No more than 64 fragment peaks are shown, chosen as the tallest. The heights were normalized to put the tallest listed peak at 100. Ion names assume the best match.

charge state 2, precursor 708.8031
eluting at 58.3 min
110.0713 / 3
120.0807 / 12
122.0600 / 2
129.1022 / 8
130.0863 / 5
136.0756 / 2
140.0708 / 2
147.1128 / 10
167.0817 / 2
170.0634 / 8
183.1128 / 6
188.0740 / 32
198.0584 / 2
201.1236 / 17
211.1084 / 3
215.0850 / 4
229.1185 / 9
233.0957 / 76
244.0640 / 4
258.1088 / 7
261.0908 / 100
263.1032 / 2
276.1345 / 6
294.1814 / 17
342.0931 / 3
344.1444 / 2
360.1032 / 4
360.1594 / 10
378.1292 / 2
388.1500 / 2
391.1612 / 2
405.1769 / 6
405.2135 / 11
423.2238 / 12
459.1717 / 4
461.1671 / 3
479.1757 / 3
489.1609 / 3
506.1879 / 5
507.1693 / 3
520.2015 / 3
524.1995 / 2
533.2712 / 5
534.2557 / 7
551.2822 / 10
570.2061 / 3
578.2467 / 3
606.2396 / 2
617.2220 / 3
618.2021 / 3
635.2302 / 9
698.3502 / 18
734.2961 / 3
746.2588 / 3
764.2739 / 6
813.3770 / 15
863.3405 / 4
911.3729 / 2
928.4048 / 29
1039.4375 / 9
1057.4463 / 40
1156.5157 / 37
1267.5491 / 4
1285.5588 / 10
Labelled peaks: y1 (147.1128); y2 (294.1814); y3 (423.2238); y4 (551.2822); y5 (698.3502); y6 (813.3770); y7 (928.4048); y8 (1057.4463); y9 (1156.5157); y10 (1285.5588); b2 (261.0908); b3 (360.1594); y1-H2O (129.1022); y1-NH3 (130.0863); y3-H2O (405.2135); y4-H2O (533.2712); y4-NH3 (534.2557); y7-NH3 (911.3729); y8-H2O (1039.4375); y10-H2O (1267.5491); a2 (233.0957); int(EV-CO) (201.1236); int(EV-H2O) (211.1084); int(EV) (229.1185); int(QE) (258.1088); int(DF) (263.1032); int(FQ) (276.1345); int(EDD-H2O) (342.0931); int(VED) (344.1444); int(EDD) (360.1032); int(DDF) (378.1292); int(DFQ) (391.1612); int(FQE) (405.1769); int(VEDD) (459.1717); int(DDFQ) (506.1879); int(EDDF) (507.1693); int(DFQE) (520.2015); immonium F (120.0807)
Putative peptide: MEVEDDFQEFK (prob. 99%)
Calculated monoisotopic mass: 1415.5915 Da; Backbone bonds with an ion: 10 of 10; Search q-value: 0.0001; Measured neutral mass: 1415.592 Da

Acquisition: The protease here was trypsin. Precursors were fragmented using HCD; instrument: Orbitrap Exploris 480.